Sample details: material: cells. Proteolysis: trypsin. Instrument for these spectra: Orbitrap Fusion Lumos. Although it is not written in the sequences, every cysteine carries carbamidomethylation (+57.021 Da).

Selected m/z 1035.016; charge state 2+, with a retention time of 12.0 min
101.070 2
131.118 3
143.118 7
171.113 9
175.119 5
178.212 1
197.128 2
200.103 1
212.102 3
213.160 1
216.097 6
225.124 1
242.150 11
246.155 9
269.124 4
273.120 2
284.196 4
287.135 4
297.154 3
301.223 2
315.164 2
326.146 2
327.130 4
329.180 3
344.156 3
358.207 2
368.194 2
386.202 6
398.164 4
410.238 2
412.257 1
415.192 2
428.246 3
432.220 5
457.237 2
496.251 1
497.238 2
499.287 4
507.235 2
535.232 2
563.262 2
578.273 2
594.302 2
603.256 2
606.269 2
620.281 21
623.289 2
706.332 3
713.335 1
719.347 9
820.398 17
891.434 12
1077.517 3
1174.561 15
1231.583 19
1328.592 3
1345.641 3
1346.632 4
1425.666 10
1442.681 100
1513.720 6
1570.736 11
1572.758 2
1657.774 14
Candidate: AVLQSGAPNGPWATVGMGEAR
Probability correct: 99%
Modified residues: none | Chemical formula: C89H141N27O28S | Theoretical neutral mass: 2068.0160 Da | Explained intensity: 85% | Backbone bonds with an ion: 18 of 20 | Neutral mass: 2068.017 Da | Order not shown by the fragments: A1-V2, G18-E19
Marked peaks:
101.070 2 imm Q
131.118 3 n/a
143.118 7 a2
171.113 9 b2
175.119 5 y1
178.212 1 n/a
197.128 2 n/a
200.103 1 n/a
212.102 3 PN internal
213.160 1 VL internal
216.097 6 QS internal
225.124 1 n/a
242.150 11 LQ internal
246.155 9 y2
269.124 4 PNG internal
273.120 2 QSG internal
284.196 4 b3
287.135 4 n/a
297.154 3 n/a
301.223 2 n/a
315.164 2 n/a
326.146 2 n/a
327.130 4 n/a
329.180 3 LQS internal
344.156 3 QSGA internal
358.207 2 n/a
368.194 2 n/a
386.202 6 LQSG internal
398.164 4 n/a
410.238 2 n/a
412.257 1 b4
415.192 2 y4-NH3
428.246 3 VLQS internal
432.220 5 y4
457.237 2 n/a
496.251 1 n/a
497.238 2 n/a
499.287 4 b5
507.235 2 n/a
535.232 2 n/a
563.262 2 y5
578.273 2 n/a
594.302 2 n/a
603.256 2 y6-NH3
606.269 2 n/a
620.281 21 y6
623.289 2 PNGPWA internal
706.332 3 n/a
713.335 1 y14-NH3^2
719.347 9 y7
820.398 17 y8
891.434 12 y9
1077.517 3 y10
1174.561 15 y11
1231.583 19 y12
1328.592 3 y13-NH3
1345.641 3 y13
1346.632 4 n/a
1425.666 10 y14-NH3
1442.681 100 y14
1513.720 6 y15
1570.736 11 y16
1572.758 2 n/a
1657.774 14 y17